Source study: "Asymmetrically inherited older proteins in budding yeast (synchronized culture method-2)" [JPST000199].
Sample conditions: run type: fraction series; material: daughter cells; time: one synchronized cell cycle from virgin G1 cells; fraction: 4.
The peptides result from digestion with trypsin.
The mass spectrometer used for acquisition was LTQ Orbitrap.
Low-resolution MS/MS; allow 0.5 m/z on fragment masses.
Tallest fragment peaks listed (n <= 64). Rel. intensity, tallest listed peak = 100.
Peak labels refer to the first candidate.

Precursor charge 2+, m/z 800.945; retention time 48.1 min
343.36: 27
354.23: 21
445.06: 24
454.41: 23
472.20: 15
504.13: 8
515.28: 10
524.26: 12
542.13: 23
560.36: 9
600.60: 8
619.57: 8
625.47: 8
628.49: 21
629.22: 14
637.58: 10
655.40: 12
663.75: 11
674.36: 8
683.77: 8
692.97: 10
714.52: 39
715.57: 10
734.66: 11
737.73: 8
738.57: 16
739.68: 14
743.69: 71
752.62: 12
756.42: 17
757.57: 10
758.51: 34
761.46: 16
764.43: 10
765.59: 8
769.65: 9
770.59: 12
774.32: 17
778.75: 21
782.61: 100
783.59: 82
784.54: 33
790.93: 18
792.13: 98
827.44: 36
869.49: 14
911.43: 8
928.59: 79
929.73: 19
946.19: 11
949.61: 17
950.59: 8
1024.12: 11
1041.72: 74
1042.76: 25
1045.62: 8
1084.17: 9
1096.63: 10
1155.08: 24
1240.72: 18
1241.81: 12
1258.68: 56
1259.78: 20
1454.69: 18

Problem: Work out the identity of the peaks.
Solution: y3 +PVK at 343.36, y4 +E at 472.20, y5 +K at 600.60, y6 +N at 714.52, y7 +I at 827.44, y8 +T at 928.59, y9 +L at 1041.72, y11 2+ +TL at 628.49, y12 2+ +E at 692.97, y13 2+ +T at 743.69, b5 at 560.36, b7 +LT at 774.32, b11 at 1258.68, b13 +PV at 1454.69, y4-H2O at 454.41, y11-H2O 2+ at 619.57, b6-H2O at 655.40, b7-H2O at 756.42, b8-H2O at 869.49, b11-H2O at 1240.72, parent-H2O 2+ at 792.13, y6 isotope at 715.57, b7-H2O isotope at 757.57, y8 isotope at 929.73, y9 isotope at 1042.76, b11-H2O isotope at 1241.81, b11 isotope at 1259.78

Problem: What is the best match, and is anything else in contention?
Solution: {"DTETLLTINKEPVK": 0.99}

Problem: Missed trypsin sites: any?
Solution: 1 in total, after K10.

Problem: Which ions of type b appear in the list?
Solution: b5, b7, b11 and b13.

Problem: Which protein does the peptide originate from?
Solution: Chromatin structure-remodeling complex subunit RSC4 (RSC4, Q02206), residues 521 to 534.

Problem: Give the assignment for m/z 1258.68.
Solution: m/z 1258.68 = b11; the first 11 residues (DTETLLTINKE), charge 1+.